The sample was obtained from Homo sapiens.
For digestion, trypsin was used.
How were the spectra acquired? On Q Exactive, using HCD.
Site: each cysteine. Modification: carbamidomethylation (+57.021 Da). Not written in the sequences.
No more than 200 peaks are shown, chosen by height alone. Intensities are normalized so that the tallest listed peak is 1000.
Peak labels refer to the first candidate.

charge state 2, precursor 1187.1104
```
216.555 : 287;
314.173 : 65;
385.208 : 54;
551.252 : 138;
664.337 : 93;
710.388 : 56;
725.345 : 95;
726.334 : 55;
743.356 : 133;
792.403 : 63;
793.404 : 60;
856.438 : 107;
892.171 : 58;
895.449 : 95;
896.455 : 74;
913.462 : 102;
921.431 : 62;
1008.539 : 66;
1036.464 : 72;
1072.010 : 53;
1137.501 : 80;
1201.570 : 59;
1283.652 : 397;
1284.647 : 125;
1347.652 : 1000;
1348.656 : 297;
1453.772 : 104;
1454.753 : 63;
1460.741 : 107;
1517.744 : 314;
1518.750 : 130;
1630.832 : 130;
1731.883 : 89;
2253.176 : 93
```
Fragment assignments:
| m/z | ion |
|---|---|
| 551.252 | y4 |
| 664.337 | y5 +I |
| 792.403 | y6 +Q |
| 921.431 | y7 +E |
| 1036.464 | y8 +D |
| 1137.501 | y9 +T |
| 1347.652 | y11 +PI |
| 1460.741 | y12 +L |
| 1517.744 | y13 +G |
| 1630.832 | y14 +L |
| 1731.883 | y15 +T |
| 314.173 | b3 +LAE |
| 385.208 | b4 +A |
| 743.356 | b7 +EQT |
| 856.438 | b8 +L |
| 913.462 | b9 +G |
| 1283.652 | y11-CH4SO |
| 725.345 | b7-H2O |
| 726.334 | b7-NH3 |
| 895.449 | b9-H2O |
| 1008.539 | b10-H2O |
| 793.404 | y6 13C |
| 896.455 | b9-H2O 13C |
| 1284.647 | y11-CH4SO 13C |
| 1348.656 | y11 13C |
| 1518.750 | y13 13C |
Candidate: LAEAEQTLGLPITDEQIQEM[Oxidation]K (prob. 0.90)
Formula: C101H169N25O38S; Monoisotopic mass: 2372.1781 Da; Matched intensity: 84%; Cleavages seen: 13 of 20; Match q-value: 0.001; Observed mass: 2372.206 Da; Termini: one end was not made by the enzyme